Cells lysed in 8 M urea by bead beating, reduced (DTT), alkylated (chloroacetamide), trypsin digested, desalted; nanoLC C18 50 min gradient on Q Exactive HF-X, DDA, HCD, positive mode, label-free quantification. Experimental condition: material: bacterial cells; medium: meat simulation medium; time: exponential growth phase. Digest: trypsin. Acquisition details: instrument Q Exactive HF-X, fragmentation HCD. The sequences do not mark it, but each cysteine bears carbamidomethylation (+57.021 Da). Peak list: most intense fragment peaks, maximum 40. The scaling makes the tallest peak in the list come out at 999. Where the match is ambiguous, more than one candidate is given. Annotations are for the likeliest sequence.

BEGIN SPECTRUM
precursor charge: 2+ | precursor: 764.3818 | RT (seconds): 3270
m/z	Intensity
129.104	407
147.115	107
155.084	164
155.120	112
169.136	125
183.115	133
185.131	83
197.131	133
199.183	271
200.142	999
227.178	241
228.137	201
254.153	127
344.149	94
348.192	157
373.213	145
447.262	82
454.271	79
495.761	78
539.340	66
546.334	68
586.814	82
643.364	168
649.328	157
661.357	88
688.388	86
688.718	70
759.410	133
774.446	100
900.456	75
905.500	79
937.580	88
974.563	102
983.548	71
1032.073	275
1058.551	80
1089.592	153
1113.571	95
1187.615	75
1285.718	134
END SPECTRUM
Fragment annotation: {"y4-NH3": 373.21, "y1": 147.12, "y11": 1113.57, "b3": 344.15, "y8": 900.46}
Candidate: DDLAGGVFFSEGVSK - probable, 90%
Molecular formula: C68H102N16O24
Monoisotopic mass: 1526.7253 Da
Precursor error: +15.5 ppm
Matched intensity: 9%
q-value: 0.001
From protein: CamS family sex pheromone protein (CKN69_01735, A0A2R7ZZA7)
Position in protein: 241-255
Organism: Carnobacterium divergens